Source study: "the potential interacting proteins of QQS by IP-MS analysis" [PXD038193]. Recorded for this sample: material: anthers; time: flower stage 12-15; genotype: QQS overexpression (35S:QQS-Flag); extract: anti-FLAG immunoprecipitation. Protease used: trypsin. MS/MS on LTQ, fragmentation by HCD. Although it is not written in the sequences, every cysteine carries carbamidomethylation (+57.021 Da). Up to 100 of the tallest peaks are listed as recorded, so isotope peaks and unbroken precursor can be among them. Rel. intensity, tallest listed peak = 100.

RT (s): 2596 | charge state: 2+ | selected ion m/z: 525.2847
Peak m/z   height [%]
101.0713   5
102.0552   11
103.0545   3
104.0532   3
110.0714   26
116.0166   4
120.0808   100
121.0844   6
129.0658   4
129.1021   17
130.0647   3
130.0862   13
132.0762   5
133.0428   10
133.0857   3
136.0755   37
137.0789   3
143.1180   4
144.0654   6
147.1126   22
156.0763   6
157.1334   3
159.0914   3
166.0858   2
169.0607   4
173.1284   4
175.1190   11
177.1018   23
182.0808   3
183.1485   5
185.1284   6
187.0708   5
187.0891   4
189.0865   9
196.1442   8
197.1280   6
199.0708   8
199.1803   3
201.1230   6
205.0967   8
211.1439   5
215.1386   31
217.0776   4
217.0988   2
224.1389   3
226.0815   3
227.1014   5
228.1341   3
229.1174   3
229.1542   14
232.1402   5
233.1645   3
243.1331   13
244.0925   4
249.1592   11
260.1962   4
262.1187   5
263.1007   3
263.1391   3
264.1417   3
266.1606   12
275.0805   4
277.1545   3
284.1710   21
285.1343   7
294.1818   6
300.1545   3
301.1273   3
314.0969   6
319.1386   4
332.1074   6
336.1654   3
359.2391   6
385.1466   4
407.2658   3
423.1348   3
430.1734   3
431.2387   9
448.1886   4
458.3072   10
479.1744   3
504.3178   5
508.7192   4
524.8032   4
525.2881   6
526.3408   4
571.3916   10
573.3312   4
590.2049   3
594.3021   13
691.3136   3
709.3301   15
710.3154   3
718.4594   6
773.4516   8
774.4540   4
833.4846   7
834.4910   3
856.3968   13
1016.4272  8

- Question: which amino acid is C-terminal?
  That is arginine (R).

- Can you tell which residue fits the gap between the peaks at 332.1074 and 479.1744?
  Peak-to-peak difference 147.0670; matches phenylalanine (F), residue mass 147.0684.

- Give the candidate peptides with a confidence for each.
  DTDFLVLAR (confident)

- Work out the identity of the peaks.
  175.12: y1, 359.24: y3, 458.31: y4, 571.39: y5, 718.46: y6, 833.48: y7, 332.11: b3, 479.17: b4, 199.07: b2-18, 314.10: b3-18, 189.09: a2, 120.08: immonium F, 121.08: immonium F isotope, 834.49: y7 isotope
Likely also present: IEGFNCFDYFHK, 3+, precursor 526.24. Ions: 147.11: y1, 243.13: b2, 284.17: y2, 300.15: b3, 431.24: y3, 594.30: y4, 709.33: y5, 856.40: y6, 1016.43: y7